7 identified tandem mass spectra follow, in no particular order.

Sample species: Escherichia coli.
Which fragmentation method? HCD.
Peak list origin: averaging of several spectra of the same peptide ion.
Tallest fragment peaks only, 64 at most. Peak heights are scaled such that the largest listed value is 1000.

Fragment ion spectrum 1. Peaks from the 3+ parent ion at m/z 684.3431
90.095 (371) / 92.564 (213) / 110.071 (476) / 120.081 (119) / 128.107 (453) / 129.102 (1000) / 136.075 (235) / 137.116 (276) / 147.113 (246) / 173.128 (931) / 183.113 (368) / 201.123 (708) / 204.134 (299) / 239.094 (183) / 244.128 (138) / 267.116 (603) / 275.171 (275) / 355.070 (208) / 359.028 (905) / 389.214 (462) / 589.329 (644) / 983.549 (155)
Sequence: VTVTDKQCEPM(+15.99)TITVNAGK
Certainty: 0.90
Other possibilities: none found
Theoretical neutral mass: 2050.0075 Da
Order not fixed by the main ion series: V1-T2, V3-I13, T14-V15
Annotated peaks: 129.102 -> y1-H2O; 147.113 -> y1; 173.128 -> a2; 183.113 -> b2-H2O; 201.123 -> b2; 204.134 -> y2; 244.128 -> internal-DK; 275.171 -> y3; 389.214 -> y4; 589.329 -> y6; 983.549 -> y10-CH4SO

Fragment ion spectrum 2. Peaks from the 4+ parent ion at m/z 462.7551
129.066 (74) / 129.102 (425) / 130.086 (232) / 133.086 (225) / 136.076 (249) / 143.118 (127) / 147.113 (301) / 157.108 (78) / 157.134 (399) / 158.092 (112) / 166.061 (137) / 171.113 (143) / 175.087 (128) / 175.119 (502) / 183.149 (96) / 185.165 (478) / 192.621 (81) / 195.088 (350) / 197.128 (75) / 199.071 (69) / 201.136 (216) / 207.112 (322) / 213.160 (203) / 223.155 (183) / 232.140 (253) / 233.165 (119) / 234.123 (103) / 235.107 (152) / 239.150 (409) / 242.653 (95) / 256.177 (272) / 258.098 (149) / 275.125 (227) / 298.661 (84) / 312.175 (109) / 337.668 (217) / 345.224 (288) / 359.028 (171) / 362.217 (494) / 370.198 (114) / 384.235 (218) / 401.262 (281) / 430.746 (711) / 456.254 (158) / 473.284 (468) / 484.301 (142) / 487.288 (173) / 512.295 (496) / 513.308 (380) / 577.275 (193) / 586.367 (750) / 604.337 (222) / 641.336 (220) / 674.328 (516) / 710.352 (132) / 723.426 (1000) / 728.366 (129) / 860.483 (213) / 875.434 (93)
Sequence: VRQQESFIHHIQIGR
Certainty: 0.99
Other possibilities: none found
Theoretical neutral mass: 1846.9914 Da
Order not fixed by the main ion series: V1-R2
Annotated peaks: 143.118 -> internal-IG-CO; 157.108 -> y1-H2O; 158.092 -> y1-NH3; 171.113 -> internal-IG; 175.119 -> y1; 192.621 -> b3^2; 207.112 -> internal-SF-CO; 232.140 -> y2; 235.107 -> internal-SF; 239.150 -> b2-NH3; 256.177 -> b2; 275.125 -> internal-HH; 345.224 -> y3; 362.217 -> y6^2; 384.235 -> b3; 430.746 -> y7^2; 456.254 -> y4-NH3; 473.284 -> y4; 484.301 -> a4; 487.288 -> y8^2; 512.295 -> b4; 586.367 -> y5; 604.337 -> y10^2; 641.336 -> b5; 710.352 -> b6-H2O; 723.426 -> y6; 728.366 -> b6; 860.483 -> y7; 875.434 -> b7

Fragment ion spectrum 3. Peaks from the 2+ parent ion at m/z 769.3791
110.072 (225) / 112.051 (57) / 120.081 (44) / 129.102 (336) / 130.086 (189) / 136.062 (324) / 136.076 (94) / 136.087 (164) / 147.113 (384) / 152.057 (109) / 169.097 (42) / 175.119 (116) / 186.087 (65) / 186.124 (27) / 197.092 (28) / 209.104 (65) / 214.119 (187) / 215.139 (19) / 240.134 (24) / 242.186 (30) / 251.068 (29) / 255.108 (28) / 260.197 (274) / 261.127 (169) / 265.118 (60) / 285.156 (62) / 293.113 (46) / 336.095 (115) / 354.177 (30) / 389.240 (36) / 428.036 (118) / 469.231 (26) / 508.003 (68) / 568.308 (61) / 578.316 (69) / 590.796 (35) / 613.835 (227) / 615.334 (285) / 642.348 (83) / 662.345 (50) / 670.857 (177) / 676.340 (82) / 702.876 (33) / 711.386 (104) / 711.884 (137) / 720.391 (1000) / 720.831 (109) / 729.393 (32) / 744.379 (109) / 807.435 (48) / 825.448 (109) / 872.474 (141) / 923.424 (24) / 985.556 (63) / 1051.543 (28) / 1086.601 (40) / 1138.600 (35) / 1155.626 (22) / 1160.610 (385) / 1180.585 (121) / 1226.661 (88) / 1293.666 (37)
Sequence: VNAS(+79.97)TLKEPEEIK
Certainty: 0.95
Other possibilities: none found
Theoretical neutral mass: 1536.7437 Da
Order not fixed by the main ion series: V1-N2, P9-E10
Annotated peaks: 129.102 -> y1-H2O; 130.086 -> y1-NH3; 147.113 -> y1; 186.087 -> internal-NA; 186.124 -> a2; 197.092 -> b2-NH3; 214.119 -> b2; 215.139 -> internal-TL; 242.186 -> y2-H2O; 260.197 -> y2; 285.156 -> b3; 354.177 -> b4-H3PO4; 389.240 -> y3; 469.231 -> internal-PEEI; 568.308 -> b6-H3PO4; 578.316 -> y10-H3PO4^2; 590.796 -> b11-H3PO4^2; 613.835 -> y11-H3PO4^2; 615.334 -> y5; 670.857 -> y12-H3PO4^2; 720.391 -> precursor-H3PO4^2; 744.379 -> y6; 825.448 -> b8-H3PO4; 872.474 -> y7; 923.424 -> b8; 985.556 -> y8; 1051.543 -> b10-H3PO4; 1086.601 -> y9; 1155.626 -> y10-H3PO4; 1180.585 -> b11-H3PO4; 1226.661 -> y11-H3PO4; 1293.666 -> b12-H3PO4

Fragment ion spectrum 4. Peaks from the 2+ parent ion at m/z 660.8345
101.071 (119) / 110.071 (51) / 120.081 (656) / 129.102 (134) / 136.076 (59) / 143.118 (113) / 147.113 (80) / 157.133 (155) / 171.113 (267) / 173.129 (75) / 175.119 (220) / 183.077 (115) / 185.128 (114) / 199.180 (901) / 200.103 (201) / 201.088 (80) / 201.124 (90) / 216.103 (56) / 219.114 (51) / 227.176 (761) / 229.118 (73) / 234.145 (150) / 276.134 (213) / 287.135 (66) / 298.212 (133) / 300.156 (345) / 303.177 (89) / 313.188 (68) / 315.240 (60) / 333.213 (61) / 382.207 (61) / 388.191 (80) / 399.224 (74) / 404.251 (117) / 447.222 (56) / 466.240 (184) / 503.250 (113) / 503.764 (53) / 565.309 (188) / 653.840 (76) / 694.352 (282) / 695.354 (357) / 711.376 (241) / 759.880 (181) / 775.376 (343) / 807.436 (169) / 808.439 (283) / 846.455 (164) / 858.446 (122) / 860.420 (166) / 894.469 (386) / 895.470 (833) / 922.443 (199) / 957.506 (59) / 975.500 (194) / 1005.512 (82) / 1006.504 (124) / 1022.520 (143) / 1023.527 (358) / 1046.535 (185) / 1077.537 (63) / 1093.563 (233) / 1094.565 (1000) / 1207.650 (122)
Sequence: VAEVFPDM(+15.99)IQR
Certainty: 0.99
Other possibilities: none found
Theoretical neutral mass: 1319.6544 Da
Order not fixed by the main ion series: V1-A2, P6-I9
Annotated peaks: 101.071 -> imm. Q; 120.081 -> imm. F; 143.118 -> a2; 171.113 -> b2; 175.119 -> y1; 300.156 -> b3; 303.177 -> y2; 388.191 -> y6^2; 399.224 -> b4; 711.376 -> y6-CH4SO; 775.376 -> y6; 858.446 -> y7-CH4SO; 922.443 -> y7; 957.506 -> y8-CH4SO

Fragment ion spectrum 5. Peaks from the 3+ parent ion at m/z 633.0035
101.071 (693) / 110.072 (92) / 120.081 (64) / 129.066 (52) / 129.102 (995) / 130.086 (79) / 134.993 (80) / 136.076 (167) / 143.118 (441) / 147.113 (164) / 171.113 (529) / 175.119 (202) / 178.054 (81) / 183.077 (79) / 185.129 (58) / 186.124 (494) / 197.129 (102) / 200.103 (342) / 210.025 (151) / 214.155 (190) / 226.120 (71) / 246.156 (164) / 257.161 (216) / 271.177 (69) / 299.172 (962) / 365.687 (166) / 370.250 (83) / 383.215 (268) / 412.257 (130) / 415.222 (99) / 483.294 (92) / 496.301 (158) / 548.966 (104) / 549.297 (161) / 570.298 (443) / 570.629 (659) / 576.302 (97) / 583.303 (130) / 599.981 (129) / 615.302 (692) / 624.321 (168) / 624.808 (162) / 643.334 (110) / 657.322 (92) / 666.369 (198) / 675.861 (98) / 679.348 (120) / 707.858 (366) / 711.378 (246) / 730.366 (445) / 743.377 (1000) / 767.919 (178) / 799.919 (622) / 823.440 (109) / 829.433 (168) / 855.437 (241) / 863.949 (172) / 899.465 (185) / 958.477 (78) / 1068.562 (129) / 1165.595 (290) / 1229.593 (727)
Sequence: VAQIAGKPSSEVSM(+15.99)IHAR
Certainty: 0.99
Other possibilities: none found
Theoretical neutral mass: 1895.9887 Da
Order not fixed by the main ion series: P8-S10
Annotated peaks: 101.071 -> imm. Q; 110.072 -> imm. H; 129.066 -> internal-AG; 143.118 -> a2; 171.113 -> b2; 175.119 -> y1; 185.129 -> internal-IA; 186.124 -> internal-GK; 200.103 -> internal-AQ; 246.156 -> y2; 257.161 -> internal-AGK; 271.177 -> a3; 299.172 -> b3; 365.687 -> y6^2; 370.250 -> internal-IAGK; 383.215 -> y3; 412.257 -> b4; 415.222 -> y7^2; 483.294 -> b5; 496.301 -> y4; 576.302 -> y16^3; 583.303 -> y11-CH4SO^2; 599.981 -> y17^3; 615.302 -> y11^2; 643.334 -> y5; 666.369 -> y6-CH4SO; 675.861 -> y13-CH4SO^2; 679.348 -> y12^2; 707.858 -> y13^2; 711.378 -> y14-CH4SO^2; 730.366 -> y6; 743.377 -> y14^2; 767.919 -> y15-CH4SO^2; 799.919 -> y15^2; 829.433 -> y7; 855.437 -> y16-NH3^2; 863.949 -> y16^2; 899.465 -> y17^2; 958.477 -> y8; 1068.562 -> b11; 1165.595 -> y11-CH4SO; 1229.593 -> y11

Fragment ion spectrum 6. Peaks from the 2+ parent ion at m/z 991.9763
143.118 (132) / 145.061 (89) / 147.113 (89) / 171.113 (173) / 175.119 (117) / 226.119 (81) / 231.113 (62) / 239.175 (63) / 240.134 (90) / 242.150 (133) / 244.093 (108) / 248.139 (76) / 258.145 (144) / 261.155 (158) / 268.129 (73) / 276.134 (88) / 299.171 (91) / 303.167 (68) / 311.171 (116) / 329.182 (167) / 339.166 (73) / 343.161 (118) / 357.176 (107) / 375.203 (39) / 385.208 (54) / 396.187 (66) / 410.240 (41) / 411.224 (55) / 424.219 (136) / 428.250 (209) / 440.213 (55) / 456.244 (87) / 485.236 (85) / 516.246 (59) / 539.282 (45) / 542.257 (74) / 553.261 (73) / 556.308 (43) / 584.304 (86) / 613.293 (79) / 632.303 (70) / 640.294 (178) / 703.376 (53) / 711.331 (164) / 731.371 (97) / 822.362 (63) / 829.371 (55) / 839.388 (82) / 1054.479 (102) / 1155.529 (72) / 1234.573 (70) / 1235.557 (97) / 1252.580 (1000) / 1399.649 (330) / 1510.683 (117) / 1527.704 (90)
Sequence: VAN(+0.98)GIQFPTSQQASEYNK
Certainty: 0.99
Other possibilities: none found
Theoretical neutral mass: 1981.9381 Da
Order not fixed by the main ion series: V1-A2, N3-G4, S10-Q11
Annotated peaks: 143.118 -> a2; 147.113 -> y1; 171.113 -> b2; 242.150 -> internal-IQ; 244.093 -> internal-AN(+0.98)G; 248.139 -> internal-QF-CO; 258.145 -> a3; 261.155 -> y2; 268.129 -> b3-H2O; 276.134 -> internal-QF; 299.171 -> internal-GIQ; 343.161 -> b4; 357.176 -> internal-AN(+0.98)GI; 424.219 -> y3; 428.250 -> a5; 456.244 -> b5; 542.257 -> internal-PTSQQ; 553.261 -> y4; 556.308 -> a6; 584.304 -> b6; 613.293 -> internal-PTSQQA; 640.294 -> y5; 703.376 -> a7; 711.331 -> y6; 731.371 -> b7; 822.362 -> y7-NH3; 839.388 -> y7; 1054.479 -> y9; 1155.529 -> y10; 1234.573 -> y11-H2O; 1235.557 -> y11-NH3; 1252.580 -> y11; 1399.649 -> y12; 1510.683 -> y13-NH3; 1527.704 -> y13

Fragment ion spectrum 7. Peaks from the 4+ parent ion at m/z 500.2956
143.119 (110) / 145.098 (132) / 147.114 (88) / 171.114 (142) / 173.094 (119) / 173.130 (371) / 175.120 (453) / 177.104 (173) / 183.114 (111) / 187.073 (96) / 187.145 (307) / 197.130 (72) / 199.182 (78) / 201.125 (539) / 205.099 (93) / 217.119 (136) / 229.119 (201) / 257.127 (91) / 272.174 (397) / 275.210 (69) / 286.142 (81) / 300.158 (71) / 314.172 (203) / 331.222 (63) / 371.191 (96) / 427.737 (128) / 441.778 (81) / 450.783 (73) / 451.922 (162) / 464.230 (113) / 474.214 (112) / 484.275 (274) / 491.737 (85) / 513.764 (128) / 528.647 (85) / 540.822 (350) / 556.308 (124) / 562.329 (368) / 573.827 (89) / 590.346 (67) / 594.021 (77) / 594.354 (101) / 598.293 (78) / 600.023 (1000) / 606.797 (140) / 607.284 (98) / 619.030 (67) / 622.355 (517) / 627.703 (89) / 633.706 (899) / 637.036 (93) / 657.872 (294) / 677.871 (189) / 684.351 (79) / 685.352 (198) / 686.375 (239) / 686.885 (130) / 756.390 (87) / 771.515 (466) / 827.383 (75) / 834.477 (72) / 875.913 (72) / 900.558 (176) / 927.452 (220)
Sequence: VTLTLRPAPANTGVIYRR
Certainty: 0.90
Other possibilities: none found
Theoretical neutral mass: 1997.1534 Da
Order not fixed by the main ion series: L5-R6, P7-A8, P9-Y16
Annotated peaks: 173.130 -> a2; 175.120 -> y1; 183.114 -> b2-H2O; 201.125 -> b2; 331.222 -> y2; 528.647 -> y14^3; 562.329 -> y15^3; 573.827 -> y10^2; 590.346 -> y4-NH3; 600.023 -> y16^3; 633.706 -> y17^3; 657.872 -> y12^2; 834.477 -> b16^2